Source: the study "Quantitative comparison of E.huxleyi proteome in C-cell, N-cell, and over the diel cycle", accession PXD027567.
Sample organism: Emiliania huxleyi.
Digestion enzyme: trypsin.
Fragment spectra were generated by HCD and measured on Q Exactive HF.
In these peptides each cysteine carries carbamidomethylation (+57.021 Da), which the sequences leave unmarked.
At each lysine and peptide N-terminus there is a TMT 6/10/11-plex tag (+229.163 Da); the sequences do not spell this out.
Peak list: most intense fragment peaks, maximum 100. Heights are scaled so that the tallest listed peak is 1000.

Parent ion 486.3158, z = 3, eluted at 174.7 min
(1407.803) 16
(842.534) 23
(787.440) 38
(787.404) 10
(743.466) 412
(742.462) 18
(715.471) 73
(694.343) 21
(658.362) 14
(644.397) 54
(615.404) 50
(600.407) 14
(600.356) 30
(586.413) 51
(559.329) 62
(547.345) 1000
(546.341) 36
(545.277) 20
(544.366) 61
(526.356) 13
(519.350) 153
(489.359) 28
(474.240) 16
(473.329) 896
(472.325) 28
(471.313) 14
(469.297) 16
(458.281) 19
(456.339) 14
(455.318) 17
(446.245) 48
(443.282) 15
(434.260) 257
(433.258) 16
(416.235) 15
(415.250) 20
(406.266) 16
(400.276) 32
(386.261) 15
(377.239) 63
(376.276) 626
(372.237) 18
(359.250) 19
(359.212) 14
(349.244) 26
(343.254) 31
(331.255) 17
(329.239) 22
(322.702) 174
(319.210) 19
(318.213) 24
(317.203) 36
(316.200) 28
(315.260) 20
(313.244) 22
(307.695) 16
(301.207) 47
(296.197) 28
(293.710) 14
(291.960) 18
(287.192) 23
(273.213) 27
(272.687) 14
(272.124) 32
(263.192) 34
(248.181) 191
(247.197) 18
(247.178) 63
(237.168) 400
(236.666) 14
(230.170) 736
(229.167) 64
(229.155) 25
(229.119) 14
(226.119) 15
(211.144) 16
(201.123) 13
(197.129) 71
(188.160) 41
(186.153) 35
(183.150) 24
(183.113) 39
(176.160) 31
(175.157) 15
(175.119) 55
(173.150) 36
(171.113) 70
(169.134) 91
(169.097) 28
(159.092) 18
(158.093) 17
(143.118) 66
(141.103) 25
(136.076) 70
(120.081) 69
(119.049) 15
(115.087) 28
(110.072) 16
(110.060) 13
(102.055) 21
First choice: FGIPVVAAPK [99%]
Matched intensity: 72%
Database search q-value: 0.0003
Protein match: CCAAT-binding factor domain-containing protein (EHUX00137_LOCUS17828, A0A7S3SBL5)
Protein positions: 43-52
Fragment annotation: 120.081 is imm. F; 141.103 is int. AP-CO; 143.118 is int. GI-CO; 169.097 is int. AP; 169.134 is int. PV-CO; 171.113 is int. GI; 183.150 is int. IP-CO; 197.129 is int. PV; 211.144 is int. IP; 230.170 is whole tag; 237.168 is y2++; 272.687 is y3++; 296.197 is int. PVV; 349.244 is a1; 359.250 is y1-NH3; 376.276 is y1; 377.239 is b1; 406.266 is a2; 434.260 is b2; 455.318 is y2-H2O; 473.329 is y2; 519.350 is a3; 526.356 is y3-H2O; 544.366 is y3; 547.345 is b3; 615.404 is y4; 644.397 is b4; 715.471 is a5; 743.466 is b5; 842.534 is b6